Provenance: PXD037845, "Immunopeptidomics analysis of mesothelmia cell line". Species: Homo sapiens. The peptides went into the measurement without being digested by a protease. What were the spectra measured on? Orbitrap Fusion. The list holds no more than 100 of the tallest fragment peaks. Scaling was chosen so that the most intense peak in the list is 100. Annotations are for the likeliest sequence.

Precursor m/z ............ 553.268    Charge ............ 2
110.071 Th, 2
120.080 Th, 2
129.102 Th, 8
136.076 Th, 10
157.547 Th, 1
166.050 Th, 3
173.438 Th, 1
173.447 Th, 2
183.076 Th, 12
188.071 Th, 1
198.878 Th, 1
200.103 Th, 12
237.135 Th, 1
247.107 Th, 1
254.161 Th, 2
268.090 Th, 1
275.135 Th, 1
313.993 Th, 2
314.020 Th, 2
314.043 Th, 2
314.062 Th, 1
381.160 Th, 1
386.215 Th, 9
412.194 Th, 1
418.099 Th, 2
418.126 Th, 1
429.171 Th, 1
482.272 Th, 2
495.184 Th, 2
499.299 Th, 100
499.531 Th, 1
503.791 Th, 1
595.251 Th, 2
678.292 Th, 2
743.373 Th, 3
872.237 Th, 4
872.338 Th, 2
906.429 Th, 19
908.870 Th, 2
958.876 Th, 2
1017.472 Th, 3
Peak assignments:
m/z 499.299: y4
m/z 906.429: y7
m/z 200.103: b2
m/z 183.076: b2-17
m/z 136.076: imm. Y
m/z 743.373: y6
m/z 1017.472: y8-17
m/z 482.272: y4-17
m/z 254.161: internal-PR
Candidates:
1) AQYEDPRNL, fairly confident
Mods: none; Intensity explained: 70%; Backbone bonds with an ion: 3 of 8; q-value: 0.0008; From protein: Death-inducer obliterator 1 (DIDO1, Q9BTC0); Location: 1698-1706; Neutral mass: 1104.521 Da